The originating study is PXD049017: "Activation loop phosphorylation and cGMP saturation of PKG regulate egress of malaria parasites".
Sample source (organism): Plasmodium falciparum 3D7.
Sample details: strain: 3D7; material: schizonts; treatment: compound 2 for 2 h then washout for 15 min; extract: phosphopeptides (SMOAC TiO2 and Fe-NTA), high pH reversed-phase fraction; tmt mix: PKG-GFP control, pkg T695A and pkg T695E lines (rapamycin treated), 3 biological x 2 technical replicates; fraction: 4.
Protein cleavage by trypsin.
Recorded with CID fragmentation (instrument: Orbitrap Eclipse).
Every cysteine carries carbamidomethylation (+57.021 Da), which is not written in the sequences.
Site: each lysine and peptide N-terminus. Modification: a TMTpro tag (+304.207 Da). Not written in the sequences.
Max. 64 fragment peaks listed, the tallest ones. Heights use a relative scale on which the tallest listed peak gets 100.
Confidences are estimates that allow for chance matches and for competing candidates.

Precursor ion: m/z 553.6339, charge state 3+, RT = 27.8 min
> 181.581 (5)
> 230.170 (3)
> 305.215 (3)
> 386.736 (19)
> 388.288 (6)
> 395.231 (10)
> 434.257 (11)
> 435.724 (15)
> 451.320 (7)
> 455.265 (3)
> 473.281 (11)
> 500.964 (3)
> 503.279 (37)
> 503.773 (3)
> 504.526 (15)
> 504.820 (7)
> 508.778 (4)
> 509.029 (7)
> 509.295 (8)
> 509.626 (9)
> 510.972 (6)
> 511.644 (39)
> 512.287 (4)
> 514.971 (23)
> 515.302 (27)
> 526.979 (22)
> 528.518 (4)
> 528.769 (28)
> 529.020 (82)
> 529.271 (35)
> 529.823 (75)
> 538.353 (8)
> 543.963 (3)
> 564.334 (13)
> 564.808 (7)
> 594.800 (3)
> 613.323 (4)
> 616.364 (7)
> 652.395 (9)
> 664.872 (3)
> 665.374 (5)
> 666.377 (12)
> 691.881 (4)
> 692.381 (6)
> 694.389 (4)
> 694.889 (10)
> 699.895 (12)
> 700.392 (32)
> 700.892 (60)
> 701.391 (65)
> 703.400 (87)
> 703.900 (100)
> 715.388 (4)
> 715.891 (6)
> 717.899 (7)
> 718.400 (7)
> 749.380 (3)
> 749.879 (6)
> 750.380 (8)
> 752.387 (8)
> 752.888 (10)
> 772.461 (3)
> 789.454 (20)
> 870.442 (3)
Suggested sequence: ES[Phospho]IRHNSK, confident, 99%
Modifications: phosphorylation on S2 | Formula: C55[13C]14H118N17[15N]4O23P | Monoisotopic mass: 1657.8798 Da | Precursor error: +0.0 ppm | Bonds covered: 7 of 7 | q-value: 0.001 | Protein: SANT domain-containing protein (PF3D7_1225200, Q8I5G5) | Taxon: Plasmodium falciparum
Interpreted peaks:
> 181.581 (5) <?>
> 230.170 (3) <?>
> 305.215 (3) <cleaved tag>
> 386.736 (19) <b4-H3PO4++>
> 388.288 (6) <?>
> 395.231 (10) <y4++>
> 434.257 (11) <b1+>
> 435.724 (15) <b4++>
> 451.320 (7) <y1+>
> 455.265 (3) <b5-H3PO4++>
> 473.281 (11) <y5++>
> 500.964 (3) <?>
> 503.279 (37) <b2-H3PO4+>
> 503.773 (3) <?>
> 504.526 (15) <?>
> 504.820 (7) <?>
> 508.778 (4) <?>
> 509.029 (7) <?>
> 509.295 (8) <?>
> 509.626 (9) <?>
> 510.972 (6) <?>
> 511.644 (39) <?>
> 512.287 (4) <b6-H3PO4++>
> 514.971 (23) <?>
> 515.302 (27) <?>
> 526.979 (22) <?>
> 528.518 (4) <?>
> 528.769 (28) <?>
> 529.020 (82) <?>
> 529.271 (35) <?>
> 529.823 (75) <y6++>
> 538.353 (8) <y2+>
> 543.963 (3) <?>
> 564.334 (13) <y7-H3PO4++>
> 564.808 (7) <?>
> 594.800 (3) <?>
> 613.323 (4) <y7++>
> 616.364 (7) <b3-H3PO4+>
> 652.395 (9) <y3+>
> 664.872 (3) <?>
> 665.374 (5) <?>
> 666.377 (12) <?>
> 691.881 (4) <?>
> 692.381 (6) <?>
> 694.389 (4) <?>
> 694.889 (10) <?>
> 699.895 (12) <?>
> 700.392 (32) <?>
> 700.892 (60) <?>
> 701.391 (65) <?>
> 703.400 (87) <?>
> 703.900 (100) <?>
> 715.388 (4) <?>
> 715.891 (6) <?>
> 717.899 (7) <?>
> 718.400 (7) <?>
> 749.380 (3) <?>
> 749.879 (6) <?>
> 750.380 (8) <?>
> 752.387 (8) <?>
> 752.888 (10) <?>
> 772.461 (3) <b4-H3PO4+>
> 789.454 (20) <y4+>
> 870.442 (3) <b4+>